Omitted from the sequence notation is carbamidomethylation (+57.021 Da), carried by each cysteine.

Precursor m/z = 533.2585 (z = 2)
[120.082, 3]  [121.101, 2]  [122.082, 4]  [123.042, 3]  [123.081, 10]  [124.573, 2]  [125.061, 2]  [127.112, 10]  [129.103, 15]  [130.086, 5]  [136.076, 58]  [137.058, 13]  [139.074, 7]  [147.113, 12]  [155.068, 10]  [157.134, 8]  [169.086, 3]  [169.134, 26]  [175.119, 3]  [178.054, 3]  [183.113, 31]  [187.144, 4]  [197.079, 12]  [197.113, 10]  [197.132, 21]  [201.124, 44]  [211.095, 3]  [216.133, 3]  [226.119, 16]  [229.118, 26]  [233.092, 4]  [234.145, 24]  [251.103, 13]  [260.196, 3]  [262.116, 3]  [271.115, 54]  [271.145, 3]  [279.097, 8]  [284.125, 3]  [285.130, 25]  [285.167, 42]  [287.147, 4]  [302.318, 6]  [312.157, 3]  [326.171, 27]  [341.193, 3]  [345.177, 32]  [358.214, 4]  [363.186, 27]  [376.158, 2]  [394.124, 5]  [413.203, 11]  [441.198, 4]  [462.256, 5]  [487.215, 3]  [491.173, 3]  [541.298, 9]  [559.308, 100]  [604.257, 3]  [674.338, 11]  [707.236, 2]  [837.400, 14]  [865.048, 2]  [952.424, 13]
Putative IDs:
  LDYDPVESK | firm, 99%
Error: -0.1 ppm
Bonds covered: 8 of 8
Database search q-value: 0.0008
Source protein: Pro-epidermal growth factor (Egf, P01132)
Position in protein: 523-531
Protein's organism: Mus musculus
Observed mass: 1064.502 Da
Order not fixed by the main ion series: none
Interpreted peaks: [(129.10, "y1-H2O"), (130.09, "y1-NH3"), (136.08, "immonium Y"), (147.11, "y1"), (201.12, "a2"), (216.13, "y2-H2O"), (229.12, "b2"), (234.15, "y2"), (251.10, "int DY-CO"), (279.10, "int DY"), (312.16, "int DPV"), (326.17, "int PVE"), (345.18, "y3-H2O"), (363.19, "y3"), (394.12, "int DYD"), (413.20, "int PVES"), (441.20, "int DPVE"), (462.26, "y4"), (541.30, "y5-H2O"), (559.31, "y5"), (604.26, "b5"), (674.34, "y6"), (837.40, "y7"), (952.42, "y8")]

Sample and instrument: The sample originates from Mus musculus. Recorded for this sample: material: urine; treatment: untreated (before hormone pellet); time: 0 weeks. Cleavage enzyme: trypsin. Instrument and fragmentation method: Q Exactive, HCD.